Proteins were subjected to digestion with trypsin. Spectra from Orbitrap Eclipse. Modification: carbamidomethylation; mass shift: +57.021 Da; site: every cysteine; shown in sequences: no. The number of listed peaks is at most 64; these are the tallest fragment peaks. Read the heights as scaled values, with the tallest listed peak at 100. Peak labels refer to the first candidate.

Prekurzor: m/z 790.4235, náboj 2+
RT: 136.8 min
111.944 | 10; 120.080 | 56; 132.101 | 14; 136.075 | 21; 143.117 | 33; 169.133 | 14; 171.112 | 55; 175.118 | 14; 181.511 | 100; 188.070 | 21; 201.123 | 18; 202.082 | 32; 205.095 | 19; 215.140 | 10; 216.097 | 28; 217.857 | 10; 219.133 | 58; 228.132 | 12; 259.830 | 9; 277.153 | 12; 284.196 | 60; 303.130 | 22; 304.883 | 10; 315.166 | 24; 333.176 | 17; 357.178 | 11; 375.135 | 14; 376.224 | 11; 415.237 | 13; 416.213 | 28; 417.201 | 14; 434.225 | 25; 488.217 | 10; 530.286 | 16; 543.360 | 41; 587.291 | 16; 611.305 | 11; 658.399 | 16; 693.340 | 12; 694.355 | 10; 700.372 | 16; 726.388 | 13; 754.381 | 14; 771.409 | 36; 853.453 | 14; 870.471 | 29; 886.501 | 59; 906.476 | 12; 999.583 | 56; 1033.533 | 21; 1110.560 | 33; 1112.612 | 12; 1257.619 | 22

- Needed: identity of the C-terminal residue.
  Leucine or isoleucine [L/I].

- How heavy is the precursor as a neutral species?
  1578.832 Da [(m/z − 1.00728) × 2].

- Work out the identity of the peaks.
  132.101 y1; 219.133 y2; 333.176 y3; 434.225 y4; 171.112 b2; 284.196 b3; 415.237 b4; 771.409 b7; 870.471 b8; 1033.533 b9; 201.123 y2-H2O; 315.166 y3-H2O; 416.213 y4-H2O; 417.201 y4-NH3; 530.286 y5-NH3; 693.340 y6-NH3; 754.381 b7-NH3; 853.453 b8-NH3; 143.117 a2; 202.082 internal-NS; 215.140 internal-LT; 216.097 internal-TN; 228.132 internal-NI; 277.153 internal-YL; 303.130 internal-TNS; 357.178 internal-ENI; 375.135 internal-MEN; 376.224 internal-IVY; 488.217 internal-LMEN; 136.075 imm(Y)

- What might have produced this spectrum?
  AVLMENIVYLTNSL
Probability: 0.99

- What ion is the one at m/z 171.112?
  The identity of the m/z 171.112 peak is b2: the first 2 residues (AV), charge 1+.

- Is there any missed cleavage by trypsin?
  No, none.

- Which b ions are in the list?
  b2, b3, b4, b7, b8 and b9.

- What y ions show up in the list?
  y1, y2, y3 and y4.